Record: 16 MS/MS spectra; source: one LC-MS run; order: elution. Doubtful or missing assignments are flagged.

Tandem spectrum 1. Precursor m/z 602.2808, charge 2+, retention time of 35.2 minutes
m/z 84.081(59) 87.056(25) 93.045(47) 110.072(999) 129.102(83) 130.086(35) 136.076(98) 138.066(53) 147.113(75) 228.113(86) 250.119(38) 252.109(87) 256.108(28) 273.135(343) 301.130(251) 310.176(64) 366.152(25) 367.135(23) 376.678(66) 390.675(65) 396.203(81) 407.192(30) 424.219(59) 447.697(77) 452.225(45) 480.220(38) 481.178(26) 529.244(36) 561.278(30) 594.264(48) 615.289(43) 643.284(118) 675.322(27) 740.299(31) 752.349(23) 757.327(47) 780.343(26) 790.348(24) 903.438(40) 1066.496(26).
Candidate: HYLDNHNYK
Reliability: firm
Intensity explained: 86%; Observed mass: 1202.547 Da; Order not fixed by the main ion series: none
Marked peaks: [(84.081, "K-NH3 immonium"), (87.056, "N immonium"), (110.072, "H immonium"), (129.102, "y(1)-H2O"), (130.086, "y(1)-NH3"), (136.076, "Y immonium"), (147.113, "y(1)"), (252.109, "internal NH"), (273.135, "a(2)"), (301.130, "b(2)"), (310.176, "y(2)"), (366.152, "internal NHN"), (367.135, "internal DNH"), (390.675, "b(6)^2+"), (396.203, "b(3)-H2O"), (407.192, "y(3)-NH3"), (424.219, "y(3)"), (447.697, "b(7)^2+"), (480.220, "internal LDNH"), (481.178, "internal DNHN"), (529.244, "b(4)"), (561.278, "y(4)"), (615.289, "a(5)"), (643.284, "b(5)"), (675.322, "y(5)"), (752.349, "a(6)"), (780.343, "b(6)"), (790.348, "y(6)"), (903.438, "y(7)"), (1066.496, "y(8)")]

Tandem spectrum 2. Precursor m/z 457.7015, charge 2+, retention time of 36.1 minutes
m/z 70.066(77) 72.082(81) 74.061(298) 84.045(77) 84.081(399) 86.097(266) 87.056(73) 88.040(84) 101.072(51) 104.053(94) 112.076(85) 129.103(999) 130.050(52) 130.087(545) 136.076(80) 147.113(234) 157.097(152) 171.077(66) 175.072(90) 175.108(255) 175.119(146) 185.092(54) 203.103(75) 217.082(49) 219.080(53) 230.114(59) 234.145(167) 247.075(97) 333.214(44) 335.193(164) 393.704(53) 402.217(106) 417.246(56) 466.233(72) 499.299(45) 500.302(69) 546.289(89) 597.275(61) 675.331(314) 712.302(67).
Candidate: TTDMMTSK
Reliability: firm
Intensity explained: 60%; Observed mass: 913.388 Da; Order not fixed by the main ion series: none
Marked peaks: [(74.061, "a(1)"), (84.081, "K-NH3 immonium"), (88.040, "D immonium"), (104.053, "M immonium"), (129.103, "y(1)-H2O"), (130.087, "y(1)-NH3"), (147.113, "y(1)"), (175.108, "a(2)"), (185.092, "b(2)-H2O"), (203.103, "b(2)"), (234.145, "y(2)"), (335.193, "y(3)"), (466.233, "y(4)"), (597.275, "y(5)"), (712.302, "y(6)")]

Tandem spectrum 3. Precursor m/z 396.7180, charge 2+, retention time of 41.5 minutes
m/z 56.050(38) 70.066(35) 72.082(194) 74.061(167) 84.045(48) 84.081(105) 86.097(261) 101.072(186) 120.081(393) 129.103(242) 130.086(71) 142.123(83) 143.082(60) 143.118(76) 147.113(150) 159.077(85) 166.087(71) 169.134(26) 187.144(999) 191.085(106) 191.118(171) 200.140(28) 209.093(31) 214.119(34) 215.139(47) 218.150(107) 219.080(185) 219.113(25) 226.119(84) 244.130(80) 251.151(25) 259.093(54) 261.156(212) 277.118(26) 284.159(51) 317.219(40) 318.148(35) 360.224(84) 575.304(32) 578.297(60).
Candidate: TISMVNK
Reliability: firm
Intensity explained: 64%; Observed mass: 791.421 Da; Order not fixed by the main ion series: T1-I2, S3-M4
Marked peaks: [(72.082, "V immonium"), (74.061, "a(1)"), (84.081, "K-NH3 immonium"), (86.097, "L/I immonium"), (129.103, "y(1)-H2O"), (130.086, "y(1)-NH3"), (147.113, "y(1)"), (187.144, "a(2)"), (191.085, "internal SM-CO"), (214.119, "internal VN"), (215.139, "b(2)"), (219.080, "internal SM"), (244.130, "y(2)-NH3"), (261.156, "y(2)"), (284.159, "b(3)-H2O"), (318.148, "internal SMV"), (360.224, "y(3)"), (578.297, "y(5)")]

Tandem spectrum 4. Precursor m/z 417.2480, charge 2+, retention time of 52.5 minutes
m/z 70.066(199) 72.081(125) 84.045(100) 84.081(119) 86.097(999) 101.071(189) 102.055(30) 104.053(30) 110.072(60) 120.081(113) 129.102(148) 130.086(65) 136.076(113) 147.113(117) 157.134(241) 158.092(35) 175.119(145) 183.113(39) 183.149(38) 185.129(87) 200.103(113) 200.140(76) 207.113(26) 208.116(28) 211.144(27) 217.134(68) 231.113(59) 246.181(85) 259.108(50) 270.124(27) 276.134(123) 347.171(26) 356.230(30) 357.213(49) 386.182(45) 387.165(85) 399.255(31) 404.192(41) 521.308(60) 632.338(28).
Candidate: LAQFQVK
Reliability: firm
Intensity explained: 70%; Observed mass: 832.481 Da; Order not fixed by the main ion series: L1-A2, F4-Q5
Marked peaks: [(72.081, "V immonium"), (84.045, "Q-NH3 immonium"), (84.081, "K-NH3 immonium"), (86.097, "L/I immonium"), (101.071, "Q immonium"), (120.081, "F immonium"), (129.102, "y(1)-H2O"), (130.086, "y(1)-NH3"), (147.113, "y(1)"), (157.134, "a(2)"), (185.129, "b(2)"), (200.103, "internal AQ"), (246.181, "y(2)"), (276.134, "internal QF"), (347.171, "internal AQF"), (356.230, "y(3)-H2O"), (357.213, "y(3)-NH3"), (404.192, "internal QFQ"), (521.308, "y(4)"), (632.338, "y(5)-NH3")]

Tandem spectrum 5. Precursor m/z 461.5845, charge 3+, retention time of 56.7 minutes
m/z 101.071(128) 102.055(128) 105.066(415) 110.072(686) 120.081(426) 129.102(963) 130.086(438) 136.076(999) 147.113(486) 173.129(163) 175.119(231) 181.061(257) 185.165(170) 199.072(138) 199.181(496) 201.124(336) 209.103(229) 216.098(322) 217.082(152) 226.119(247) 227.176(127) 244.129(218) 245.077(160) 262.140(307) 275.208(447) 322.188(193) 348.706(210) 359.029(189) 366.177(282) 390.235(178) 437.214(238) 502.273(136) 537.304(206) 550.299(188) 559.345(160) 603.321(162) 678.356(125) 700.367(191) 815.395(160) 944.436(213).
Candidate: LVPGEGNITVNNR
Reliability: good
Intensity explained: 7%; Observed mass: 1381.732 Da; Order not fixed by the main ion series: L1-I8, V10-N12
Marked peaks: [(102.055, "E immonium"), (175.119, "y(1)"), (185.165, "a(2)"), (502.273, "y(4)"), (603.321, "y(5)")]
Likely co-fragmented peptide: ILSQEDYFDKK, 3+, precursor 462.57. Ions: y(1) 147.113, b(2) 227.176, y(2) 275.208, y(3) 390.235, y(4) 537.304, y(5) 700.367, y(6) 815.395, y(7) 944.436

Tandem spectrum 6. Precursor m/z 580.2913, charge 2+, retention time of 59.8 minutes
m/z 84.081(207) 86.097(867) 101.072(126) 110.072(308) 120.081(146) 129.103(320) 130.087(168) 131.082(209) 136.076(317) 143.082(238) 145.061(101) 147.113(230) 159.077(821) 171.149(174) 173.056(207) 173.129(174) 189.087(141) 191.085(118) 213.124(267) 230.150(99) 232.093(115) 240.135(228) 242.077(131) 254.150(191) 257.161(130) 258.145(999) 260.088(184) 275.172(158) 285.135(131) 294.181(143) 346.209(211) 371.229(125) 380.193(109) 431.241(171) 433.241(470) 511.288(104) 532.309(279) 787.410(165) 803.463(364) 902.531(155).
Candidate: DGSINLEHFK
Reliability: firm
Intensity explained: 36%; Observed mass: 1158.568 Da; Order not fixed by the main ion series: D1-G2, N5-E7
Marked peaks: [(84.081, "K-NH3 immonium"), (86.097, "L/I immonium"), (110.072, "H immonium"), (120.081, "F immonium"), (129.103, "y(1)-H2O"), (130.087, "y(1)-NH3"), (145.061, "a(2)"), (147.113, "y(1)"), (173.056, "b(2)"), (232.093, "a(3)"), (242.077, "b(3)-H2O"), (260.088, "b(3)"), (294.181, "y(2)"), (380.193, "internal LEH"), (431.241, "y(3)"), (787.410, "y(6)")]
Likely co-fragmented peptide: TGVVGTIVSAQK, 2+, precursor 580.34. Ions: b(2) 159.077, b(3) 258.145, y(2) 275.172, y(3) 346.209, y(4) 433.241, y(5) 532.309, y(8) 803.463, y(9) 902.531

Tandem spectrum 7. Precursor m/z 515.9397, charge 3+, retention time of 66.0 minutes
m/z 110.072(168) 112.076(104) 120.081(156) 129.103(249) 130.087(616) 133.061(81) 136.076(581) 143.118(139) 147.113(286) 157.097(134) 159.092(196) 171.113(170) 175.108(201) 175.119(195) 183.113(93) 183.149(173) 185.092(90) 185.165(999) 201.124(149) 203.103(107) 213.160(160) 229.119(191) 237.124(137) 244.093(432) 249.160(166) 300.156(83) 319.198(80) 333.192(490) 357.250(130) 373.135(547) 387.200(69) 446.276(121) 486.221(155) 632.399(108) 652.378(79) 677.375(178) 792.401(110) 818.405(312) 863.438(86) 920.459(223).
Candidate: TTYLQTWHGTPLK
Reliability: tentative
Not ruled out: TTYIQTWHGTPLK (tentative)
Mass alone cannot separate the I and L versions.
Observed mass: 1544.797 Da
Marked peaks for the leading candidate: [(110.072, "H immonium"), (129.103, "y(1)-H2O"), (130.087, "y(1)-NH3"), (136.076, "Y immonium"), (147.113, "y(1)"), (159.092, "W immonium"), (175.108, "a(2)"), (185.092, "b(2)-H2O"), (203.103, "b(2)"), (249.160, "y(5)-H2O^2+"), (357.250, "y(3)"), (652.378, "y(6)")]

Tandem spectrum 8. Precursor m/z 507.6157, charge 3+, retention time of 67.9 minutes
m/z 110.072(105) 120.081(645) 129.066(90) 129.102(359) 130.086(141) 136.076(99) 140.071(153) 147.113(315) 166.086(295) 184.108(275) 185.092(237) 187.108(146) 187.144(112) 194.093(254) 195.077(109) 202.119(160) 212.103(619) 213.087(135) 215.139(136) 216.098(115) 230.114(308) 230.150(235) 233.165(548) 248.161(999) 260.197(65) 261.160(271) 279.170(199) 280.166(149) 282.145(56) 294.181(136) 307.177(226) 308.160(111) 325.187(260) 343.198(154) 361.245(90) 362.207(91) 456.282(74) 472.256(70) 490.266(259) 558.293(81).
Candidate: KDVLPEDIVDIHK
Reliability: good
Intensity explained: 16%; Observed mass: 1519.825 Da; Order not fixed by the main ion series: K1-V3, P5-H12
Marked peaks: [(110.072, "H immonium"), (129.102, "y(1)-H2O"), (130.086, "y(1)-NH3"), (147.113, "y(1)"), (325.187, "b(3)-H2O"), (343.198, "b(3)"), (456.282, "b(4)")]

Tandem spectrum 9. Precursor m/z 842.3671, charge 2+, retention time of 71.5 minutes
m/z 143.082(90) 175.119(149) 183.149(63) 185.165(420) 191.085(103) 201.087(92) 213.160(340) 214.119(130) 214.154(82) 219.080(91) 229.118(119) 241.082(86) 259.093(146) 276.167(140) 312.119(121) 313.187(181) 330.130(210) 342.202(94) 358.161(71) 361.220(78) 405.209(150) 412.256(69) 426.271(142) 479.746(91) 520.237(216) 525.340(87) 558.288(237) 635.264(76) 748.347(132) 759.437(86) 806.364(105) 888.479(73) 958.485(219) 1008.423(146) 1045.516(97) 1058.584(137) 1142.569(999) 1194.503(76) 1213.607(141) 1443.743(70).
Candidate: SMLGTWSDTNDDSVR
Reliability: good
Intensity explained: 12%; Observed mass: 1682.720 Da; Order not fixed by the main ion series: S1-M2, L3-T5, S7-D8, T9-D12, S13-V14
Marked peaks: [(175.119, "y(1)"), (191.085, "a(2)"), (219.080, "b(2)"), (361.220, "y(3)"), (806.364, "y(7)"), (1008.423, "y(9)"), (1194.503, "y(10)")]
Likely co-fragmented peptide: LVEEAPSPILDDETR, 2+, precursor 842.42. Ions: b(2) 213.160, y(2) 276.167, b(3) 342.202, y(3) 405.209, y(4) 520.237, y(5) 635.264, y(6) 748.347, y(8) 958.485, y(9) 1045.516, y(10) 1142.569, y(11) 1213.607

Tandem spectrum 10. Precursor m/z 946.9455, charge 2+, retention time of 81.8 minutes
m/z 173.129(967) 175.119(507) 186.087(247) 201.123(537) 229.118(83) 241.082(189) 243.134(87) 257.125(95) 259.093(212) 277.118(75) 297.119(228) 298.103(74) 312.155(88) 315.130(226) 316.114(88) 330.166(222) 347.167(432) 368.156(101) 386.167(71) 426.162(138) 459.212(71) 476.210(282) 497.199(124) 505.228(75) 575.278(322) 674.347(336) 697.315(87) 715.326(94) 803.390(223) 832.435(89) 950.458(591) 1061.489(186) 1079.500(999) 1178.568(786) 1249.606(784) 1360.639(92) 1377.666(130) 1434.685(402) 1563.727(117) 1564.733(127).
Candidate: SLEEGQAVEFEVVEGDR
Reliability: firm
Intensity explained: 96%; Observed mass: 1891.876 Da; Order not fixed by the main ion series: S1-L2, G15-D16
Marked peaks: [(173.129, "a(2)"), (175.119, "y(1)"), (186.087, "internal GQ"), (201.123, "b(2)"), (229.118, "internal VE"), (241.082, "internal EE-H2O"), (243.134, "internal LE"), (257.125, "internal GQA"), (259.093, "internal EE"), (277.118, "internal EF"), (297.119, "internal EGQ-H2O"), (298.103, "internal EEG-H2O"), (312.155, "b(3)-H2O"), (315.130, "internal EGQ"), (316.114, "internal EEG"), (330.166, "b(3)"), (347.167, "y(3)"), (386.167, "internal EGQA"), (459.212, "b(4)"), (476.210, "y(4)"), (505.228, "internal VEFE"), (575.278, "y(5)"), (674.347, "y(6)"), (697.315, "b(7)-H2O"), (715.326, "b(7)"), (803.390, "y(7)"), (950.458, "y(8)"), (1061.489, "y(9)-H2O"), (1079.500, "y(9)"), (1178.568, "y(10)"), (1249.606, "y(11)"), (1360.639, "y(12)-NH3"), (1377.666, "y(12)"), (1434.685, "y(13)"), (1563.727, "y(14)"), (1564.733, "y(14) M+1")]

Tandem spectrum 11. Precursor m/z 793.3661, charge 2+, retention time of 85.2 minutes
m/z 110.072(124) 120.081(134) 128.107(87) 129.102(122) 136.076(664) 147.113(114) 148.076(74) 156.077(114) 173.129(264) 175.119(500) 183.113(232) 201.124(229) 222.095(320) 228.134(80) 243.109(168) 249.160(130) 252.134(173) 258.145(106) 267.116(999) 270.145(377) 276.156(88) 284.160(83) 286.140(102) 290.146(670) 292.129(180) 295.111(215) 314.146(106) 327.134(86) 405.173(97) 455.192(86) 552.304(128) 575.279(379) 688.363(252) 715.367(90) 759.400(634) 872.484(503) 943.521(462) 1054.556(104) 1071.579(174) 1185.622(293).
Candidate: MYLGDYQYYIEK
Reliability: good
Intensity explained: 28%; Observed mass: 1584.718 Da; Order not fixed by the main ion series: M1-Y2, L3-Q7, Y9-I10
Marked peaks: [(129.102, "y(1)-H2O"), (136.076, "Y immonium"), (147.113, "y(1)"), (258.145, "y(2)-H2O"), (267.116, "a(2)"), (276.156, "y(2)"), (286.140, "internal LGD"), (295.111, "b(2)"), (455.192, "internal YQY"), (552.304, "y(4)"), (715.367, "y(5)")]

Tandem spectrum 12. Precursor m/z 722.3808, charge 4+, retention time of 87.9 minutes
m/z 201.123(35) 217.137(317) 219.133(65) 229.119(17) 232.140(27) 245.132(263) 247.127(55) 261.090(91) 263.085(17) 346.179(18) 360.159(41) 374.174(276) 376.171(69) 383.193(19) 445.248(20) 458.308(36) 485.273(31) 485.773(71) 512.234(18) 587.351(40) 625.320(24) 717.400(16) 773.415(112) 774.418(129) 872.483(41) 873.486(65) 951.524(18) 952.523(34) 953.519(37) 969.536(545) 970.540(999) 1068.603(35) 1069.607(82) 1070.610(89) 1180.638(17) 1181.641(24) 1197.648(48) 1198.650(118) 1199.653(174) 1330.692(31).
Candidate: ITGAGTDTITINGVESLHGVEHAIIPDR
Reliability: tentative
Observed mass: 2885.494 Da
Marked peaks: none

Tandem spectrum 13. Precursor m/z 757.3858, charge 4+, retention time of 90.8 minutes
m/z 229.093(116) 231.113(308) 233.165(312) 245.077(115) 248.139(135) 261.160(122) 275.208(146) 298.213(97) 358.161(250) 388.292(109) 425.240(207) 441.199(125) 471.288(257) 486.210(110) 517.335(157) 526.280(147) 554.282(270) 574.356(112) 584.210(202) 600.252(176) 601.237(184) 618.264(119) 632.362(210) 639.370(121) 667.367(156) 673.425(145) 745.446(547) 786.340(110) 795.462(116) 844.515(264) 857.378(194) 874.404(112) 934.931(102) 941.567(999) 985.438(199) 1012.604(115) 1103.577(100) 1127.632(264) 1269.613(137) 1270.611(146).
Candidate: QFNNNPTTIAGFHLDTDQAPVLDELKK
Reliability: good
Intensity explained: 61%; Observed mass: 3025.514 Da; Order not fixed by the main ion series: Q1-N5, P6-Q18
Marked peaks: [(229.093, "internal NN"), (245.077, "internal DE"), (248.139, "a(2)"), (275.208, "y(2)"), (358.161, "internal LDE"), (388.292, "y(3)"), (425.240, "internal PVLD"), (471.288, "y(8)^2+"), (486.210, "b(4)-H2O"), (517.335, "y(4)"), (554.282, "internal PVLDE"), (600.252, "b(5)-H2O"), (601.237, "b(5)-NH3"), (618.264, "b(5)"), (632.362, "y(5)"), (667.367, "internal PVLDEL"), (745.446, "y(6)"), (844.515, "y(7)"), (934.931, "b(17)-H2O^2+"), (941.567, "y(8)"), (1012.604, "y(9)")]

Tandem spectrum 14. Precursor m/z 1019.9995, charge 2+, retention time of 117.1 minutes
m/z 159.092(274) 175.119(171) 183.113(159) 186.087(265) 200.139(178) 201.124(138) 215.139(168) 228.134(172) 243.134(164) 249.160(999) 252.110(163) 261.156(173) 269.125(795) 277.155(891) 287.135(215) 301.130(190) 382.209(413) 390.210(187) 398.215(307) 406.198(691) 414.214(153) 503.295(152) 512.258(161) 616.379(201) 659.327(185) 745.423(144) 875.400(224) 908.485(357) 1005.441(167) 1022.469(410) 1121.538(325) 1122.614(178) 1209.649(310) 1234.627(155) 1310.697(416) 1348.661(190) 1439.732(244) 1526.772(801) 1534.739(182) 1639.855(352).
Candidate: YLEVWNLVFSEFNHNK
Reliability: good
Intensity explained: 54%; Observed mass: 2037.984 Da; Order not fixed by the main ion series: Y1-L2, S10-E11, N15-K16
Marked peaks: [(159.092, "W immonium"), (200.139, "internal NL-CO"), (215.139, "internal LE-CO"), (228.134, "internal NL"), (243.134, "internal LE"), (249.160, "a(2)"), (252.110, "internal NH"), (261.156, "y(2)"), (277.155, "b(2)"), (301.130, "internal WN"), (398.215, "y(3)"), (406.198, "b(3)"), (414.214, "internal WNL"), (512.258, "y(4)"), (659.327, "y(5)"), (875.400, "y(7)"), (1005.441, "y(8)-NH3"), (1022.469, "y(8)"), (1121.538, "y(9)"), (1234.627, "y(10)"), (1348.661, "y(11)"), (1534.739, "y(12)")]
Likely co-fragmented peptide: NATLLSETSTIYELITNR, 2+, precursor 1020.04. Ions: y(1) 175.119, b(2) 186.087, b(3) 287.135, y(3) 390.210, y(4) 503.295, y(5) 616.379, y(6) 745.423, y(7) 908.485, y(9) 1122.614, y(10) 1209.649, y(11) 1310.697, y(12) 1439.732, y(13) 1526.772, y(14) 1639.855

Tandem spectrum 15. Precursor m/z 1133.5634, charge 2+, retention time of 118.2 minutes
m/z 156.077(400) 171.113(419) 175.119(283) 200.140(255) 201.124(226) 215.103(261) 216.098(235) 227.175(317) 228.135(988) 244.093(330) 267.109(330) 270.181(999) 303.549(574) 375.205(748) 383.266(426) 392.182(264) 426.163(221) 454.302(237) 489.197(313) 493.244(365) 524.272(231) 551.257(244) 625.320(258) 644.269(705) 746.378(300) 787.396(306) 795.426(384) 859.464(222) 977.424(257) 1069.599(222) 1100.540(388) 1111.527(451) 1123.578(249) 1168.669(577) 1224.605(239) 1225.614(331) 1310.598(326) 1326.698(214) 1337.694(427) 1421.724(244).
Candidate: LNFYDYLLLNSDGLTDYVK
Reliability: good
Intensity explained: 34%; Observed mass: 2265.112 Da; Order not fixed by the main ion series: L1-N2, Y4-L7, N10-D12, G13-L14, D16-K19
Marked peaks: [(200.140, "a(2)"), (228.135, "b(2)"), (375.205, "b(3)"), (392.182, "internal DYL"), (426.163, "internal FYD"), (454.302, "internal LLLN"), (524.272, "y(4)"), (625.320, "y(5)"), (795.426, "y(7)"), (1111.527, "y(10)"), (1224.605, "y(11)"), (1225.614, "y(11) M+1"), (1337.694, "y(12)")]

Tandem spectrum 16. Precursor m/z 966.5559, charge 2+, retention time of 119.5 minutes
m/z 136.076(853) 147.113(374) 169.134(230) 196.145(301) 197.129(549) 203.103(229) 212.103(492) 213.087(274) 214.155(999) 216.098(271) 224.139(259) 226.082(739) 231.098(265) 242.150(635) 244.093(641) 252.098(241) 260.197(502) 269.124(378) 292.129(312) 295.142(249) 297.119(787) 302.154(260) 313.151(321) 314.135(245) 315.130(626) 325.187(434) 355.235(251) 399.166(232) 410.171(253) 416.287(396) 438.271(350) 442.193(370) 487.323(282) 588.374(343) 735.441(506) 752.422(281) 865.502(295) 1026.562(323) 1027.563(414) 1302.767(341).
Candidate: QIISTSPVQIIYVLTEK
Reliability: good
Intensity explained: 31%; Observed mass: 1931.097 Da; Order not fixed by the main ion series: Q1-I2, S4-S6, P7-I10, Y12-E16
Marked peaks: [(136.076, "Y immonium"), (147.113, "y(1)"), (214.155, "a(2)"), (224.139, "b(2)-H2O"), (242.150, "b(2)"), (325.187, "internal PVQ"), (355.235, "b(3)"), (438.271, "internal PVQI"), (752.422, "y(6)"), (865.502, "y(7)"), (1302.767, "y(11)")]
Likely co-fragmented peptide: ENAFFDPNTEMGLTETAYQFTAGVLK, 3+, precursor 965.45. Ions: b(2) 244.093, y(2) 260.197, b(3) 315.130, y(4) 416.287, y(5) 487.323, y(6) 588.374, y(7) 735.441, y(9) 1026.562

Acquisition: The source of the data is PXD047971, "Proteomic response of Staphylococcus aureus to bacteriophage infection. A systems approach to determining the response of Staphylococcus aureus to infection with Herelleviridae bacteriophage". Origin (species): Staphylococcus aureus. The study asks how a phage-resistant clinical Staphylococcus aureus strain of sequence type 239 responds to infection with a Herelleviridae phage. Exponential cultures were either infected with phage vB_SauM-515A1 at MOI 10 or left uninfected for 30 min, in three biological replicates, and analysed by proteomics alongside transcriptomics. The sample: strain: SA191REV (sequence type 239); material: cells; medium: LB. Digestion: trypsin. Instrument = Q Exactive HF.